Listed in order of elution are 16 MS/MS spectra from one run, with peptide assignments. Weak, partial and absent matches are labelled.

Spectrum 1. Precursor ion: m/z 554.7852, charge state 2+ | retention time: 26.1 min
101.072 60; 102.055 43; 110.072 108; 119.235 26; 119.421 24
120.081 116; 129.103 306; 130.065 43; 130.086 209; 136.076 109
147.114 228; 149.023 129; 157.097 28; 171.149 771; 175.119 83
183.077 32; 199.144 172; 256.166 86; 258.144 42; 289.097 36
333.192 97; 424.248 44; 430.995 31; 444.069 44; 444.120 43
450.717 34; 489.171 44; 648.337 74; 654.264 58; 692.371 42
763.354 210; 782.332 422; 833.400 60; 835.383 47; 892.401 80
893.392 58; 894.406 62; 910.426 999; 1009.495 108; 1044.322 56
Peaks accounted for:
m/z 147.114: y1
m/z 910.426: y9
m/z 1009.495: y10
m/z 199.144: b2
m/z 256.166: b3
m/z 648.337: b7
m/z 763.354: b8
m/z 129.103: y1-H2O
m/z 130.086: y1-NH3
m/z 258.144: y2-NH3
m/z 893.392: y9-NH3
m/z 171.149: a2
m/z 157.097: internal VG
m/z 101.072: Imm-Q
Candidate: VVGALGEDAQK, carrying a sodium ion in place of a proton (+21.982 Da) at an undetermined site
Estimated confidence: 0.90

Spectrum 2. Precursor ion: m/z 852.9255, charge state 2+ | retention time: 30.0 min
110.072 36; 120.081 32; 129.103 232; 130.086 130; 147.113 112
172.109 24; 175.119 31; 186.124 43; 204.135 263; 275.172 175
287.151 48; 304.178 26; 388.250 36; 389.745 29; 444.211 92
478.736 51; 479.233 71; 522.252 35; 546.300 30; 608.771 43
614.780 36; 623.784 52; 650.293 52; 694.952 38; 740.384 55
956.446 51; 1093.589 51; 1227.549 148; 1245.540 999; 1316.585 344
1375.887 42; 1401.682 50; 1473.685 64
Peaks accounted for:
m/z 147.113: y1
m/z 204.135: y2
m/z 275.172: y3
m/z 388.250: y4
m/z 304.178: b2
m/z 546.300: b4
m/z 740.384: b6
m/z 956.446: b8
m/z 478.736: b8^2
m/z 522.252: b9^2
m/z 1245.540: b11
m/z 1316.585: b12
m/z 129.103: y1-H2O
m/z 130.086: y1-NH3
m/z 186.124: y2-H2O
m/z 287.151: b2-NH3
m/z 1227.549: b11-H2O
m/z 650.293: b12-NH3^2
m/z 110.072: Imm-H
m/z 120.081: Imm-F
m/z 479.233: b8^2 isotope
Candidate: FRIEGHTDSSDALAGK via the M+1 peak
Estimated confidence: 0.99
Chemical formula: C72H114N22O26; Backbone bonds with an ion: 10 of 15; Protein: OmpA-like domain-containing protein (HMPREF9195_01566, A0AA87NPI7)

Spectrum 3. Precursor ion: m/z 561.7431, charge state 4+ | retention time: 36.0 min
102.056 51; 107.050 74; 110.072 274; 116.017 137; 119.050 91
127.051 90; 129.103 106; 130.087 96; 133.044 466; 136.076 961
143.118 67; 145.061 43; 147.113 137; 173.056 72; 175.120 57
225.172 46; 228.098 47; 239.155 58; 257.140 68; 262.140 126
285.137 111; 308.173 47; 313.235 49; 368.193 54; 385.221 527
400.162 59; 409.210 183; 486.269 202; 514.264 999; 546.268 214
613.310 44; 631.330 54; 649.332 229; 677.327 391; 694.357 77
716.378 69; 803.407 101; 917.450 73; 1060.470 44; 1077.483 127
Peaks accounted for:
m/z 147.113: y1
m/z 262.140: y2
m/z 409.210: y3
m/z 546.268: y4
m/z 716.378: y6
m/z 803.407: y7
m/z 917.450: y8
m/z 1077.483: y9
m/z 385.221: b3
m/z 514.264: b4
m/z 677.327: b5
m/z 129.103: y1-H2O
m/z 130.087: y1-NH3
m/z 368.193: b3-NH3
m/z 486.269: a4
m/z 649.332: a5
m/z 127.051: internal SG-H2O
m/z 145.061: internal SG
m/z 173.056: internal GN[Deamidated]
m/z 257.140: internal HF-CO
m/z 285.137: internal HF
m/z 308.173: internal GIH
m/z 400.162: internal HFD
m/z 102.056: Imm-E
m/z 110.072: Imm-H
m/z 133.044: Imm-C(cam)
m/z 136.076: Imm-Y
Candidate: RIDEYC[Carbamidomethyl]GN[Deamidated]GTC[Carbamidomethyl]NSGIHFDK
Estimated confidence: 0.90
Chemical formula: C92H138N28O34S2; Error: +2.7 ppm; Backbone bonds with an ion: 11 of 18; Protein: L-lactate dehydrogenase (ldh, A0AA87NS88)

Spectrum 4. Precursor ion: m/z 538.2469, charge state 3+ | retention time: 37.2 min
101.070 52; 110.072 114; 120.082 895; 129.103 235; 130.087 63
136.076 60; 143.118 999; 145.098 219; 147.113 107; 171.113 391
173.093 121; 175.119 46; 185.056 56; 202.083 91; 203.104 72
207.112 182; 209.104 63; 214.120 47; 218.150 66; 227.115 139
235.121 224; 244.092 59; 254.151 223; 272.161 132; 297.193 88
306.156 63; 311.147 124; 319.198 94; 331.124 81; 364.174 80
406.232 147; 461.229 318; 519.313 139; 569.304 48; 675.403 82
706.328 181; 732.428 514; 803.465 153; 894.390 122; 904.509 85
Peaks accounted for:
m/z 227.115: y2
m/z 364.174: y3
m/z 461.229: y4
m/z 706.328: y7
m/z 894.390: y9
m/z 171.113: b2
m/z 209.104: y2-H2O
m/z 143.118: a2
m/z 202.083: internal SN
m/z 235.121: internal PH
m/z 244.092: internal NE
m/z 306.156: internal PHA
m/z 331.124: internal SNE
m/z 110.072: Imm-H
m/z 120.082: Imm-F
Candidate: GLFSNEAGMGSTPHAH
Estimated confidence: 0.90
Chemical formula: C68H101N21O23S; Error: +5.5 ppm; Backbone bonds with an ion: 6 of 15; Peptide ends: one end was not made by the enzyme

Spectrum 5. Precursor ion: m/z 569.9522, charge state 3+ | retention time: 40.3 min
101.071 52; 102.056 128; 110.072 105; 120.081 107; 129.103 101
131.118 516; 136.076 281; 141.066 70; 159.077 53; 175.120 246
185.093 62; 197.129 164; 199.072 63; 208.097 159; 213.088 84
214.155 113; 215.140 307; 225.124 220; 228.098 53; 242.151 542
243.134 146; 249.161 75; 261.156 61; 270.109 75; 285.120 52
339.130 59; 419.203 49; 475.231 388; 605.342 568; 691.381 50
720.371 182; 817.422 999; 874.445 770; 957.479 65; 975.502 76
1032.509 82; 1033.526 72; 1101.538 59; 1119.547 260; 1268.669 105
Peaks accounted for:
m/z 261.156: y2
m/z 720.371: y6
m/z 1119.547: y10
m/z 129.103: y1-H2O
m/z 1101.538: y10-H2O
m/z 102.056: a1
Candidate: EMLRGGENVAKEMNK via the M+2 peak
Estimated confidence: 0.50

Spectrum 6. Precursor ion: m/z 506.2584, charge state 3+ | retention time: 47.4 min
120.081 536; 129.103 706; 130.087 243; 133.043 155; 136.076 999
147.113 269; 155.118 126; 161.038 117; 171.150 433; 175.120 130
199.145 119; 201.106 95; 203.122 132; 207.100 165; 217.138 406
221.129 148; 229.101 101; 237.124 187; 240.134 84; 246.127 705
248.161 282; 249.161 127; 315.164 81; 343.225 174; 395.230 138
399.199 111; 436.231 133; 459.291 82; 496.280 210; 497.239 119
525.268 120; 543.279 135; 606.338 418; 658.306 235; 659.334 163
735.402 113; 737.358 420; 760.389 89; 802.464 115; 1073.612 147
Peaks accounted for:
m/z 147.113: y1
m/z 248.161: y2
m/z 395.230: y3
m/z 496.280: y4
m/z 760.389: y6
m/z 543.279: b5
m/z 658.306: b6
m/z 129.103: y1-H2O
m/z 130.087: y1-NH3
m/z 525.268: b5-H2O
m/z 315.164: internal GEK
m/z 120.081: Imm-F
m/z 136.076: Imm-Y
Candidate: N[Deamidated]GEKLDVTYTFTK
Estimated confidence: 0.95
Chemical formula: C68H105N15O24; Error: +5.1 ppm; Backbone bonds with an ion: 7 of 12; Protein: Bacterial repeat domain-containing protein (HMPREF9195_01529, A0AA87TEI9)

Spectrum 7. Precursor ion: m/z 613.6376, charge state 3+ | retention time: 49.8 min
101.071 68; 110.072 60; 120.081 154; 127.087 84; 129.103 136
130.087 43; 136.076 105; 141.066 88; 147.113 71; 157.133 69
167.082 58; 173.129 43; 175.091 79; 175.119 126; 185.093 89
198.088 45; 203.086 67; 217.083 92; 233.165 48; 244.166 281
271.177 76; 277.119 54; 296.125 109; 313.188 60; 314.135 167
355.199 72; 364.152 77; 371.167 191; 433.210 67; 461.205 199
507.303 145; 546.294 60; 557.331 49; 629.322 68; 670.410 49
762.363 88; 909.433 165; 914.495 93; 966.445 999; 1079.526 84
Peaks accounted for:
m/z 175.119: y1
m/z 507.303: y4
m/z 966.445: y8
m/z 1079.526: y9
m/z 296.125: internal PSE-H2O
m/z 314.135: internal PSE
m/z 364.152: internal SEF
m/z 461.205: internal PSEF
m/z 120.081: Imm-F
Candidate: GGAIPSEFIPSC[Carbamidomethyl]DKGFR via the M+1 peak
Estimated confidence: 0.85
Chemical formula: C81H124N22O25S; Backbone bonds with an ion: 4 of 16; Protein: Elongation factor G (fusA, A0AA87NRK8)

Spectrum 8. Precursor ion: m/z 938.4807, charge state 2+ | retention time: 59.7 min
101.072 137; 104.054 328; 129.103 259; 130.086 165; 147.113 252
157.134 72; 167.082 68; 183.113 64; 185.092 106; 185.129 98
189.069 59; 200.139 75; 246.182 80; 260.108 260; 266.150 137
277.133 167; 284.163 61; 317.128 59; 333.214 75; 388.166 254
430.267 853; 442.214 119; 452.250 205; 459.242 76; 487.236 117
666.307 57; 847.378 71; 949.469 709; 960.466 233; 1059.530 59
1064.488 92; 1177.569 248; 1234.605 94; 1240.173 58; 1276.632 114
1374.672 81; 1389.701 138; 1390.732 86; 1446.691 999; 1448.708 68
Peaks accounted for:
m/z 147.113: y1
m/z 246.182: y2
m/z 333.214: y3
m/z 430.267: y4
m/z 949.469: y9
m/z 1064.488: y10
m/z 1177.569: y11
m/z 1276.632: y12
m/z 260.108: b3
m/z 388.166: b4
m/z 487.236: b5
m/z 1446.691: b14
m/z 129.103: y1-H2O
m/z 130.086: y1-NH3
m/z 101.072: a2
m/z 459.242: a5
m/z 167.082: internal PS-H2O
m/z 185.092: internal PS
m/z 189.069: internal GM
m/z 266.150: internal PSV-H2O
m/z 284.163: internal PSV
m/z 317.128: internal GMQ
m/z 104.054: Imm-M
Candidate: AGMQVLVIDGVEPDPSVK with a sodium ion in place of a proton (+21.982 Da); the site is not settled
Estimated confidence: 0.90
Protein: Alcohol dehydrogenase iron-type/glycerol dehydrogenase GldA domain-containing protein (HMPREF9195_01532, A0AA87TG55)

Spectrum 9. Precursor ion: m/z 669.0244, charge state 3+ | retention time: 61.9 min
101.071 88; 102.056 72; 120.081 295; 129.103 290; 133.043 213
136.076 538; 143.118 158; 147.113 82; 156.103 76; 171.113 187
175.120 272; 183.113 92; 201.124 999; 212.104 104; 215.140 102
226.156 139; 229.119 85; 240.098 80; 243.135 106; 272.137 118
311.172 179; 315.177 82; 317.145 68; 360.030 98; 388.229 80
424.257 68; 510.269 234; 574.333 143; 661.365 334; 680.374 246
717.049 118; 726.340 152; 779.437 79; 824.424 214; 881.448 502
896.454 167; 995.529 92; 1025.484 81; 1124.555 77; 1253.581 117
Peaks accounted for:
m/z 175.120: y1
m/z 510.269: y4
m/z 726.340: y6
m/z 896.454: y8
m/z 1025.484: y9
m/z 1124.555: y10
m/z 1253.581: y11
m/z 171.113: b2
m/z 143.118: a2
m/z 102.056: Imm-E
m/z 120.081: Imm-F
Candidate: VALELPKEVEGLTDTSFR via the M+1 peak
Estimated confidence: 0.90
Chemical formula: C89H146N22O30; Backbone bonds with an ion: 8 of 17; Protein: Bacterial repeat domain-containing protein (HMPREF9195_00640, A0AA87NSH9)

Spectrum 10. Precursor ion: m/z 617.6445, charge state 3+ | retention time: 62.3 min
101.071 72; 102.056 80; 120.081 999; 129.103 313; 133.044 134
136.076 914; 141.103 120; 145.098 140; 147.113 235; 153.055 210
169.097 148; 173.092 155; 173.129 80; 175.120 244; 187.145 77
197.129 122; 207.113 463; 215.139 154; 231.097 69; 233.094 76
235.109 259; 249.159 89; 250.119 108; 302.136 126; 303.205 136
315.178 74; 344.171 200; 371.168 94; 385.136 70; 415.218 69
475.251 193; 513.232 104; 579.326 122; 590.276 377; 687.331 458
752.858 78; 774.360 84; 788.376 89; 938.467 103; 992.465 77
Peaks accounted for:
m/z 147.113: y1
m/z 303.205: y3
m/z 475.251: y5
m/z 590.276: y6
m/z 687.331: y7
m/z 344.171: y7^2
m/z 774.360: y8
m/z 992.465: y10
m/z 235.109: b2
m/z 129.103: y1-H2O
m/z 207.113: a2
m/z 141.103: internal PA-CO
m/z 145.098: internal TA-CO
m/z 169.097: internal PA
m/z 173.092: internal TA
m/z 187.145: internal IT-CO
m/z 197.129: internal IT-H2O
m/z 215.139: internal IT
m/z 302.136: internal TAE
m/z 385.136: internal PN[Deamidated]GD
m/z 415.218: internal ITAE
m/z 102.056: Imm-E
m/z 120.081: Imm-F
m/z 136.076: Imm-Y
Candidate: AYITAELPAFSPN[Deamidated]GDGVK
Estimated confidence: 0.90
Chemical formula: C84H127N19O28; Error: +1.0 ppm; Backbone bonds with an ion: 8 of 17; Protein: OmpA-like domain-containing protein (HMPREF9195_00885, A0AA87NSX2)

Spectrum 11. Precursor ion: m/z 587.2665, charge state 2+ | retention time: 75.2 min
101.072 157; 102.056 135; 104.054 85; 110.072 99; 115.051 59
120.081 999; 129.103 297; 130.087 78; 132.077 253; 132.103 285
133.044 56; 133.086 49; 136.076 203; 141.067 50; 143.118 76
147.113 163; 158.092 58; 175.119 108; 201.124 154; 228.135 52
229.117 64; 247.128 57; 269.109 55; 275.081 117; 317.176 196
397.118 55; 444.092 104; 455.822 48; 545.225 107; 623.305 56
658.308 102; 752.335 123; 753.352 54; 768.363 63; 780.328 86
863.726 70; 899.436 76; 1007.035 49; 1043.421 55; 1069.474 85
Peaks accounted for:
m/z 132.103: y1
m/z 247.128: y2
m/z 545.225: y4
m/z 658.308: y5
m/z 899.436: y7
m/z 275.081: b2
m/z 780.328: b6
m/z 229.117: y2-H2O
m/z 752.335: a6
m/z 101.072: Imm-Q
m/z 120.081: Imm-F
m/z 133.044: Imm-C(cam)
Candidate: NC[Carbamidomethyl]QLLEFDL and a sodium ion in place of a proton (+21.982 Da), position not fixed by the fragments
Estimated confidence: 0.90
Protein: Histidine phosphatase family protein (HMPREF9195_00407, A0AA87NUF1)

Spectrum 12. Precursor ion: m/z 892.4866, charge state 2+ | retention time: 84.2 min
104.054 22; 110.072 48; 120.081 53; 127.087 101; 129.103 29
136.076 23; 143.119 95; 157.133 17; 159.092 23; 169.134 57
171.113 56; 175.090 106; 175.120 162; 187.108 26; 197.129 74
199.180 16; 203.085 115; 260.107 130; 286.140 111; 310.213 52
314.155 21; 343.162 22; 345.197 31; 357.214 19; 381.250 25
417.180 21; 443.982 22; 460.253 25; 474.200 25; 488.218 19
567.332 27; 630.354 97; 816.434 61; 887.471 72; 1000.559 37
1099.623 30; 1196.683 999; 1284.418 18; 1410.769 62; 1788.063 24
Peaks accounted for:
m/z 175.120: y1
m/z 460.253: y4
m/z 630.354: y6
m/z 816.434: y7
m/z 887.471: y8
m/z 1000.559: y9
m/z 1099.623: y10
m/z 1196.683: y11
m/z 1410.769: y13
m/z 203.085: b2
m/z 260.107: b3
m/z 488.218: b5
m/z 175.090: a2
m/z 143.119: internal GI-CO
m/z 169.134: internal VP-CO
m/z 171.113: internal GI
m/z 197.129: internal VP
m/z 286.140: internal GID
m/z 310.213: internal PVL
m/z 381.250: internal PVLA
m/z 417.180: internal MGID
m/z 567.332: internal PVLAW
m/z 104.054: Imm-M
m/z 159.092: Imm-W
Candidate: AMGIDVPVLAWGIGIDR via the M+1 peak
Estimated confidence: 0.98
Chemical formula: C81H131N21O22S; Backbone bonds with an ion: 12 of 16; Protein: phenylalanine--tRNA ligase (HMPREF9195_00394, A0AA87TFL4)

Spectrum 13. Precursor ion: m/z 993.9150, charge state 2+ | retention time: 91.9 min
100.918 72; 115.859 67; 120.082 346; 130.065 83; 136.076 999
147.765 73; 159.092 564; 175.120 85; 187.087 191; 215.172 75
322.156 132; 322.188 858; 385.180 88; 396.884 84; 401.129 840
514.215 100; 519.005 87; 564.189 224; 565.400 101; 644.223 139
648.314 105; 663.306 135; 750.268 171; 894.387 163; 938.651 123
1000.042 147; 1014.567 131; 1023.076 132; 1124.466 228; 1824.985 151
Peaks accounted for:
m/z 175.120: y1
m/z 322.188: y2
m/z 663.306: y5
m/z 894.387: y7
m/z 1124.466: y9
m/z 401.129: b3
m/z 564.189: b4
m/z 750.268: b5
m/z 120.082: Imm-F
m/z 136.076: Imm-Y
m/z 159.092: Imm-W
Candidate: C[Pyro-carbamidomethyl]AWYWITEC[Carbamidomethyl]APEDFR
Estimated confidence: 0.70

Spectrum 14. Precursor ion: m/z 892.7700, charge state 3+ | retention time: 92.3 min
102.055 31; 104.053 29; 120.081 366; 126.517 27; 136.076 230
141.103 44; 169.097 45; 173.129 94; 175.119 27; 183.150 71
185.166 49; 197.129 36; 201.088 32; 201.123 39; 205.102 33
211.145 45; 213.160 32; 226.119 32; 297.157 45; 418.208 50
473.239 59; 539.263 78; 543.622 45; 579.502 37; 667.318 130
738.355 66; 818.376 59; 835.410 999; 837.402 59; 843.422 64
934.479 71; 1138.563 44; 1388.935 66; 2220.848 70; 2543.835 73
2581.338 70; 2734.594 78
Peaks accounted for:
m/z 175.119: y1
m/z 539.263: y4
m/z 667.318: y6
m/z 738.355: y7
m/z 835.410: y8
m/z 418.208: y8^2
m/z 934.479: y9
m/z 1138.563: y11
m/z 201.123: b2
m/z 818.376: y8-NH3
m/z 173.129: a2
m/z 141.103: internal PA-CO
m/z 169.097: internal PA
m/z 183.150: internal LP-CO
m/z 197.129: internal VP
m/z 201.088: internal AE
m/z 211.145: internal LP
m/z 226.119: internal PAG
m/z 297.157: internal PAGA
m/z 473.239: internal PIFD
m/z 102.055: Imm-E
m/z 104.053: Imm-M
m/z 120.081: Imm-F
m/z 136.076: Imm-Y
Candidate: SLPIFDAAVEYAEMGFVPAGAYSNR via the M+1 peak
Estimated confidence: 0.90
Chemical formula: C122H179N29O37S; Backbone bonds with an ion: 8 of 24; Protein: Selenide, water dikinase (HMPREF9195_00918, A0AA87NR08)

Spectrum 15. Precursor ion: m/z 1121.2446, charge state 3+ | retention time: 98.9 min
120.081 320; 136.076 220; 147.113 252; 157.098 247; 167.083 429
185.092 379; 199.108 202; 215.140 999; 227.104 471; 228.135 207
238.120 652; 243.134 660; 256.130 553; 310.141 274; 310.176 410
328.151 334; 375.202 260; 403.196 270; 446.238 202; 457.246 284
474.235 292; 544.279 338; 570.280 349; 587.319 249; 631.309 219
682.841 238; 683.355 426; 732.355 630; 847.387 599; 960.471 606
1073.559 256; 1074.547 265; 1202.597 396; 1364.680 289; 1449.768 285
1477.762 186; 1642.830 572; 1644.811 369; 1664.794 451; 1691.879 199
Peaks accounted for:
m/z 147.113: y1
m/z 310.176: y2
m/z 457.246: y3
m/z 544.279: y4
m/z 631.309: y5
m/z 732.355: y6
m/z 847.387: y7
m/z 960.471: y8
m/z 1073.559: y9
m/z 1202.597: y10
m/z 1664.794: y14
m/z 243.134: b2
m/z 215.140: a2
m/z 157.098: internal PS-CO
m/z 167.083: internal PS-H2O
m/z 185.092: internal PS
m/z 199.108: internal EP-CO
m/z 227.104: internal EP
m/z 228.135: internal LN
m/z 238.120: internal PSA-H2O
m/z 256.130: internal PSA
m/z 403.196: internal PSAF
m/z 446.238: internal FALN
m/z 474.235: internal PSAFA
m/z 587.319: internal PSAFAL
m/z 120.081: Imm-F
m/z 136.076: Imm-Y
Candidate: IEPSAFALNALTELNLPETLELIDTSSFYK plus a sodium ion in place of a proton (+21.982 Da), site not determined
Estimated confidence: 0.40

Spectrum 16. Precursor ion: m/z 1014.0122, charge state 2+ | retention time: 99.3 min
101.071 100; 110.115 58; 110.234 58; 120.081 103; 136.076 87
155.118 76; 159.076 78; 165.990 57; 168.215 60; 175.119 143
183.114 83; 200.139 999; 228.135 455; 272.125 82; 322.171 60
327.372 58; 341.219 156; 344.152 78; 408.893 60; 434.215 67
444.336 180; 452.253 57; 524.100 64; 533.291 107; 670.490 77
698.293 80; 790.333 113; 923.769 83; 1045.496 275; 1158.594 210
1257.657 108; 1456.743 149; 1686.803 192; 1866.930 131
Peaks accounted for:
m/z 790.333: y7
m/z 1045.496: y10
m/z 1158.594: y11
m/z 1257.657: y12
m/z 1456.743: y14
m/z 1686.803: y16
m/z 228.135: b2
m/z 341.219: b3
m/z 200.139: a2
m/z 101.071: Imm-Q
m/z 136.076: Imm-Y
Candidate: NLIDDAQVLAALMYGVDAL + a sodium ion in place of a proton (+21.982 Da) (site open)
Estimated confidence: 0.40

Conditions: The sample: material: cell pellet. Proteolytic enzyme: trypsin. Instrument | Q Exactive.